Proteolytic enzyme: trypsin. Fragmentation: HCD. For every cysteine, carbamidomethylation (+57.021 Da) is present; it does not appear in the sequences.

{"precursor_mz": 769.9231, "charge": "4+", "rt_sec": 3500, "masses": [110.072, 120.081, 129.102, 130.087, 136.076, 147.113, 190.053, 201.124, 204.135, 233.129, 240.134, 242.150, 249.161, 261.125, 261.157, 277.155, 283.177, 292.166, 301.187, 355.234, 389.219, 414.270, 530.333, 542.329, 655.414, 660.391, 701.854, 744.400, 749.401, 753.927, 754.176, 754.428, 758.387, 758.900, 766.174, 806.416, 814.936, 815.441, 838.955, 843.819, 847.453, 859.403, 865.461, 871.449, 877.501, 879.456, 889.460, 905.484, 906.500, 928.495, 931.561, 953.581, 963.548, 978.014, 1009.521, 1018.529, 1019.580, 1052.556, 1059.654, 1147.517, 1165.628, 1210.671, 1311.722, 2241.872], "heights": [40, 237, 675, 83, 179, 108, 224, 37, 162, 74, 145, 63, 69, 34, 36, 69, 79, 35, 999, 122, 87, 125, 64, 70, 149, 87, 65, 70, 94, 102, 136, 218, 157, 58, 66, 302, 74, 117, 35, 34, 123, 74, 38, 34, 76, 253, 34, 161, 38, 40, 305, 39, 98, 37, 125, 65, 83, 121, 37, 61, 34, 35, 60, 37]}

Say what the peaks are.
129.102,y1-18
130.087,y1-17
136.076,imm(Y)
147.113,y1
190.053,b1
201.124,internal TV
204.135,y2
233.129,internal PY-28
242.150,internal LQ
249.161,internal YL-28
261.125,internal PY
277.155,internal YL
283.177,y3-18
292.166,internal YK
301.187,y3
355.234,internal LLQ
389.219,internal PYK
414.270,y4
530.333,y9^2
542.329,y5
655.414,y6
660.391,y11^2
701.854,b11^2
753.927,precursor-64^4
754.176,precursor-64^4 isotope
754.428,precursor-64^4 2nd isotope
758.387,b12^2
806.416,b13-17^2
814.936,b13^2
815.441,b13^2 isotope
843.819,y21^3
877.501,y22^3
879.456,b14^2
931.561,y8
1009.521,b16^2
1059.654,y9

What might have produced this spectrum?
[+42.0106]-M[+15.9949]EKTQETVQRILLEPYKYLLQLPGK, probability 0.99

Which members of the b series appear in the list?
b1, b11, b12, b13, b14 and b16.

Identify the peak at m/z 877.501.
At m/z 877.501: y22^3, corresponding to the last 22 residues (TQETVQRILLEPYKYLLQLPGK), charge 3+.

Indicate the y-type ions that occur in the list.
y1, y2, y3, y4, y5, y6, y8, y9, y11, y21 and y22.

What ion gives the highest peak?
At m/z 301.187 the ion is y3, which denotes the last 3 residues (PGK), charge 1+.